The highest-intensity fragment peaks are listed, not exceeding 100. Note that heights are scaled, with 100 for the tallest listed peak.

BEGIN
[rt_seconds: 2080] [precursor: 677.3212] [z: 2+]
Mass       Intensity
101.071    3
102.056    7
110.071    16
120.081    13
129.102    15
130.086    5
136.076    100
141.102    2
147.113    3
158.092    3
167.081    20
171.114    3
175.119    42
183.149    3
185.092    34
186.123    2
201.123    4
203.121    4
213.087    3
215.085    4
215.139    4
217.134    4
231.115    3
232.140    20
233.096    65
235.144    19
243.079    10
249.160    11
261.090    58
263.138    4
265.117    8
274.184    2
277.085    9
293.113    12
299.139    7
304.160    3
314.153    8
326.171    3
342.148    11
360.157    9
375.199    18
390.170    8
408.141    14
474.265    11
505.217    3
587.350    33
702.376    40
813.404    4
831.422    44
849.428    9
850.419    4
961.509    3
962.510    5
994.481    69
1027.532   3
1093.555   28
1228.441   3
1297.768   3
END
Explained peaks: y1 +R (175.119) | y2 +E (304.160) | y3 +A (375.199) | y4 +V (474.265) | y5 +L (587.350) | y6 +D (702.376) | y7 +E (831.422) | y8 +Y (994.481) | y9 +V (1093.555) | b2 +EM (261.090) | b3 +V (360.157) | y1-NH3 (158.092) | y7-H2O (813.404) | b2-H2O (243.079) | b3-H2O (342.148) | b4-H2O (505.217) | a1 (102.056) | a2 (233.096) | int(VA) (171.114) | int(MV-CO) (203.121) | int(MV) (231.115) | int(VY-CO) (235.144) | int(VY) (263.138) | int(YE-CO) (265.117) | int(YE) (293.113) | int(YED) (408.141) | Y immonium (136.076)
Suggested sequence: EMVYEDLVAER, firm
Theoretical neutral mass: 1352.6282 Da
Error: -0.3 ppm
Bonds covered: 9 of 10
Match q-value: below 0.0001
Measured neutral mass: 1352.628 Da

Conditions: Peptides were produced with trypsin as the protease. What were the spectra measured on? Q Exactive.